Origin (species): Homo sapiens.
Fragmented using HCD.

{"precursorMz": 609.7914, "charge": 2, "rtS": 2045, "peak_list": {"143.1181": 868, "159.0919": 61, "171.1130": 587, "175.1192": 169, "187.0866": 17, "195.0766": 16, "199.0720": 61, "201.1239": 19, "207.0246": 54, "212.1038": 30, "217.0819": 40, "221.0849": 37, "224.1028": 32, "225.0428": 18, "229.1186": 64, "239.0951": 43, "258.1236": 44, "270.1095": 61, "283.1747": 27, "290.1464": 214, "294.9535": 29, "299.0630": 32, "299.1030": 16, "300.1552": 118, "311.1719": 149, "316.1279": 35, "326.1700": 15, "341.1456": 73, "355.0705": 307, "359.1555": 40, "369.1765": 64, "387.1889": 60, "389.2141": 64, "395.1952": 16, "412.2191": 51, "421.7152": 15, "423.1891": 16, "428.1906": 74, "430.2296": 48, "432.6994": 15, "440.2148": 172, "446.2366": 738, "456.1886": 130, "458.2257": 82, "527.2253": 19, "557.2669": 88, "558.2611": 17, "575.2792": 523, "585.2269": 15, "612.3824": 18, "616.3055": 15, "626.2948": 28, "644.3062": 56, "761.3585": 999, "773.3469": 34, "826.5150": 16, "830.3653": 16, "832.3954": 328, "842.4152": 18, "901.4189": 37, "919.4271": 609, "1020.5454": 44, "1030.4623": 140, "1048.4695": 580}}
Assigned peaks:
| m/z | ion |
|---|---|
| 175.1192 | y1 |
| 290.1464 | y2 |
| 389.2141 | y3 |
| 446.2366 | y4 |
| 575.2792 | y5 |
| 761.3585 | y6 |
| 832.3954 | y7 |
| 919.4271 | y8 |
| 1048.4695 | y9 |
| 171.1130 | b2 |
| 300.1552 | b3 |
| 387.1889 | b4 |
| 458.2257 | b5 |
| 644.3062 | b6 |
| 773.3469 | b7 |
| 830.3653 | b8 |
| 557.2669 | y5-H2O |
| 901.4189 | y8-H2O |
| 1030.4623 | y9-H2O |
| 369.1765 | b4-H2O |
| 440.2148 | b5-H2O |
| 626.2948 | b6-H2O |
| 143.1181 | a2 |
| 430.2296 | a5 |
| 616.3055 | a6 |
| 199.0720 | ES-H2O internal |
| 201.1239 | VE-CO internal |
| 217.0819 | ES internal |
| 229.1186 | VE internal |
| 258.1236 | AW internal |
| 316.1279 | WE internal |
| 159.0919 | imm(W) |
Best match: AVESAWEGVDR (confident)
Modified residues: none | Formula: C52H79N15O19 | Mass error: +0.5 ppm | Intensity explained: 83% | Protein match: Activating signal cointegrator 1 complex subunit 2 (ASCC2, Q9H1I8) | Taxon: Homo sapiens | Measured neutral mass: 1217.568 Da | Stretches of unproven order: A1-V2